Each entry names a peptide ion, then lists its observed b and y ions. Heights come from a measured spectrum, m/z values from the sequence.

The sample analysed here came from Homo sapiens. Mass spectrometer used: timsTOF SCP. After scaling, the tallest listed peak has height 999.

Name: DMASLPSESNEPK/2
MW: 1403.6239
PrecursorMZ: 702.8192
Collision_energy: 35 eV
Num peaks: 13
247.075 624 b2
318.112 280 b3
405.144 442 b4
487.251 235 y4
518.228 88 b5
574.283 180 y5
615.281 311 b6
703.326 338 y6
790.358 378 y7
887.411 999 y8
1000.495 235 y9
1087.527 110 y10
1158.564 161 y11

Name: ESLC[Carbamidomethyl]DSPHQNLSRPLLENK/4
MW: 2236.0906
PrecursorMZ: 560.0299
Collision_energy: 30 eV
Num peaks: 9
261.156 735 y2
592.343 967 y10^2
713.419 352 y6
724.902 791 y12^2
773.428 999 y13^2
789.308 711 b7
816.944 607 y14^2
874.458 823 y15^2
954.473 663 y16^2

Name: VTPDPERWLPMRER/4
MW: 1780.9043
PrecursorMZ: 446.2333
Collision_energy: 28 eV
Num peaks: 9
304.162 450 y2
344.682 999 y5^2
494.263 585 y7^2
510.256 599 b5
572.314 828 y8^2
685.362 956 y10^2
688.356 371 y5
742.875 692 y11^2
801.440 763 y6

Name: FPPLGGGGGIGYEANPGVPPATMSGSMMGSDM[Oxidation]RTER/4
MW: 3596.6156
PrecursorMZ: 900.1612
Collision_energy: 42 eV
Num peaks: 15
342.181 335 b3
455.265 711 b4
615.257 872 y10^2
626.330 543 b7
740.373 382 b9
796.320 999 y14^2
853.457 355 b10
910.478 637 b11
930.889 610 y17^2
979.415 550 y18^2
1073.542 422 b12
1105.987 241 y21^2
1163.008 684 y22^2
1202.584 322 b13
1387.664 168 b15

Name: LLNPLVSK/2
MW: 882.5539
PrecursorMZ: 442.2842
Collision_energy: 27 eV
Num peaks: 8
333.213 708 y3
341.218 448 b3
438.271 71 b4
446.297 732 y4
543.350 834 y5
551.355 739 b5
657.393 999 y6
770.477 488 y7

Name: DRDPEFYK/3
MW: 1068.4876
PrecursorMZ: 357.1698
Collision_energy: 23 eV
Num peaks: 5
310.176 363 y2
387.162 348 b3
457.245 469 y3
484.215 681 b4
586.287 999 y4

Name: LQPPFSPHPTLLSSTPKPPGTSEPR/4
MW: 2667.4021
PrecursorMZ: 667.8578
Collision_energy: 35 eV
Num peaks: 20
242.150 229 b2
272.172 999 y2
372.188 443 y7^2
401.214 360 y3
420.714 592 y8^2
484.762 698 y9^2
488.246 323 y4
533.288 345 y10^2
646.315 352 y6
670.844 519 y13^2
727.386 418 y14^2
743.368 345 y7
783.928 305 y15^2
840.421 458 y8
882.978 185 y17^2
1000.034 385 y19^2
1043.550 298 y20^2
1065.569 203 y10
1166.616 193 y11
1253.648 261 y12

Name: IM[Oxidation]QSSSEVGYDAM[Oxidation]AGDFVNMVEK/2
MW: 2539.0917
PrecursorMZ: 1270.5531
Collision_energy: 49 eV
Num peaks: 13
375.224 930 y3
389.185 684 b3
476.217 169 b4
506.264 438 y4
620.307 999 y5
650.281 330 b6
779.324 915 b7
878.392 461 b8
1038.492 577 y9
1098.477 246 b10
1109.530 538 y10
1256.565 384 y11
1662.714 338 y15

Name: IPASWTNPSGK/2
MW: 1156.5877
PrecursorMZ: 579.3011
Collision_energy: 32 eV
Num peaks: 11
282.181 435 b3
369.213 757 b4
388.219 720 y4
502.262 64 y5
555.293 421 b5
603.310 549 y6
789.389 150 y7
867.436 378 b8
876.421 407 y8
947.458 999 y9
1044.511 457 y10

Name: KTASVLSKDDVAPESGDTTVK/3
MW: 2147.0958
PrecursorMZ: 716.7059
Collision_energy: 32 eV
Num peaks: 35
230.150 132 b2
301.187 22 b3
388.219 121 b4
408.253 327 b8^2
448.277 400 y4
465.766 215 b9^2
467.230 999 y9^2
487.287 274 b5
502.748 373 y10^2
523.280 358 b10^2
552.283 239 y11^2
563.304 178 y5
572.814 446 b11^2
600.372 149 b6
608.333 527 b12^2
609.796 296 y12^2
620.325 151 y6
656.859 226 b13^2
687.404 248 b7
707.357 270 y7
721.380 198 b14^2
764.896 261 b15^2
774.873 209 y15^2
815.499 160 b8
831.415 334 y16^2
836.400 99 y8
850.921 217 b17^2
930.525 75 b9
933.452 294 y9
959.984 162 y19^2
1001.502 145 b20^2
1004.490 209 y10
1010.508 211 y20^2
1045.552 145 b10
1215.658 81 b12